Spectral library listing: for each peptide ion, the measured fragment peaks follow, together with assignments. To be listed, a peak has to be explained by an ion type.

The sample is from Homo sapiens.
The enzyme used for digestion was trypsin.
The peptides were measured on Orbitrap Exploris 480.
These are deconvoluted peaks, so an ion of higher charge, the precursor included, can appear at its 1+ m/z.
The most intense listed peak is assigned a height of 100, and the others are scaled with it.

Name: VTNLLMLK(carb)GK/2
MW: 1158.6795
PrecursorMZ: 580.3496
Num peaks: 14
129.103 48 y1-18
147.114 30 y1
173.129 44 a2
201.125 32 b2
204.135 19 y2
297.157 26 b3-18
315.168 35 b3
375.238 17 y3
428.251 20 b4
488.321 19 y4
619.363 65 y5
732.444 100 y6
942.553 19 y8-17
1060.622 20 y9
Probability: 0.90